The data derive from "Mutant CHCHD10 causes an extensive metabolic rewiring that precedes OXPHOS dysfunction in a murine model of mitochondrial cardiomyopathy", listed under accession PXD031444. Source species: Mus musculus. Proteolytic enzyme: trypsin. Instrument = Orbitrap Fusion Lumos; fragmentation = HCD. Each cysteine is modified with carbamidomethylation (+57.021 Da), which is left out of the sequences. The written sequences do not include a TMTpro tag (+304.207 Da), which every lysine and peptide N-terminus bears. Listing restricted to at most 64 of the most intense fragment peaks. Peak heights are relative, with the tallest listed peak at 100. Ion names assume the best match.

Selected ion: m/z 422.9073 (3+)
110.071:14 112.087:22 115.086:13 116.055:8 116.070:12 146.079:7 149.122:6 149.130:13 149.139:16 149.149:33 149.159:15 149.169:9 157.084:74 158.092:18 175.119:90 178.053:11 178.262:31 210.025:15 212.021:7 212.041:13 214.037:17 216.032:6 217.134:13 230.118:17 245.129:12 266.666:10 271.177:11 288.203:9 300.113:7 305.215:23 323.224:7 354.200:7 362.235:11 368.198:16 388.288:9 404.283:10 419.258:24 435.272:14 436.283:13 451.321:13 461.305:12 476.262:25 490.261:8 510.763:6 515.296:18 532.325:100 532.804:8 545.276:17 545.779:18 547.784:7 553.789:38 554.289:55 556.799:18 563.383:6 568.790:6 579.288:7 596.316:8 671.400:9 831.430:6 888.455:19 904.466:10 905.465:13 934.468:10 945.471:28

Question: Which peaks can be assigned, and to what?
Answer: y4 = 532.325 | y1 = 175.119 | b2 = 419.258 | cleaved tag = 305.215 | immonium R-NH3 = 112.087 | y7-NH3 = 888.455 | y1-NH3 = 158.092 | y4-NH3 = 515.296 | b4++ = 368.198 | y3 = 435.272 | y2-NH3 = 271.177 | b1 = 362.235 | y4++ = 266.666 | y2 = 288.203 | y5-NH3 = 671.400 | b6++ = 490.261 | b3 = 579.288 | y6-NH3 = 831.430

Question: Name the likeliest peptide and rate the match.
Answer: GGCRPFLR (confidence 0.99)

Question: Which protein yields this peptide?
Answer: Tensin-1 (Tns1, E9Q0S6), residues 372 to 379.

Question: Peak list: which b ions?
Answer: b1, b2, b3, b4 and b6.